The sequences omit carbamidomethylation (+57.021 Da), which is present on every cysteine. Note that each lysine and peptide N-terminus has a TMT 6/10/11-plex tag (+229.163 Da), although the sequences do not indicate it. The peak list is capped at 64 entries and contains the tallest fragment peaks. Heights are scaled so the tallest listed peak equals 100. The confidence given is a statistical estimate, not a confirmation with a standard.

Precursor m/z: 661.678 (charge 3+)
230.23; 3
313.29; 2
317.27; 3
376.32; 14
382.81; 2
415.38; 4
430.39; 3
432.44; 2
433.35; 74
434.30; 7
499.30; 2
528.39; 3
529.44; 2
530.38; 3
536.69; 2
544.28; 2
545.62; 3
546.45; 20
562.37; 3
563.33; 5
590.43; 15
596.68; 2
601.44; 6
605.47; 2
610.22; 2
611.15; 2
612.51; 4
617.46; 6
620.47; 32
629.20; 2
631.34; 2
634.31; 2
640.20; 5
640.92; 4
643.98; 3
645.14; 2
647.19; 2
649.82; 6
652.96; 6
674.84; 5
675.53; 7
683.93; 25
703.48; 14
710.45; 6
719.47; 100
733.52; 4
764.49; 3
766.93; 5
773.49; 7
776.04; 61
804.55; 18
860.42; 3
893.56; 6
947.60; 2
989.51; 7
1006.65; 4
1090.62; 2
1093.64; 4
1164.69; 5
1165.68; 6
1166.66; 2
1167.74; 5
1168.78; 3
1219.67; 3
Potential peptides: {"DMSPLSETEM[+15.9949]ALGK": "99%"}
PTMs: oxidation on M10; Monoisotopic mass: 1982.0106 Da; Explained intensity: 66%; Backbone bonds with an ion: 10 of 13; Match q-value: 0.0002
What each peak is: 376.32 -> y1; 433.35 -> y2; 546.45 -> y3; 617.46 -> y4; 764.49 -> y5; 382.81 -> y5^2; 893.56 -> y6; 562.37 -> y8^2; 563.33 -> b3; 773.49 -> b5; 860.42 -> b6; 989.51 -> b7; 1090.62 -> b8; 1219.67 -> b9; 683.93 -> b10^2; 719.47 -> b11^2; 776.04 -> b12^2; 804.55 -> b13^2; 415.38 -> y2-H2O; 528.39 -> y3-H2O; 766.93 -> b12-H2O^2; 317.27 -> a1; 434.30 -> y2 isotope

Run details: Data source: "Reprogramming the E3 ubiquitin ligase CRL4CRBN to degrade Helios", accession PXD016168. The biological source of the sample is Homo sapiens. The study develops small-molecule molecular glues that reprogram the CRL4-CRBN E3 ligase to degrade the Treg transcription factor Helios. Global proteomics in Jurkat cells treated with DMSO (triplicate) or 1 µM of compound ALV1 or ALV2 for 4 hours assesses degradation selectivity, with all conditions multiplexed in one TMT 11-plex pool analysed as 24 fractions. Conditions of this sample: run type: fraction series; strain: Jurkat; material: cells; health: T-cell acute lymphoblastic leukemia cell line; time: 4 hours; tmt channels: vehicle (DMSO) x3, ALV1 1 µM, ALV2 1 µM; fraction: 23. Proteolytic enzyme: trypsin. MS/MS on Orbitrap Fusion Lumos, fragmentation by CID. The fragment scans are low resolution (about ±0.5 m/z).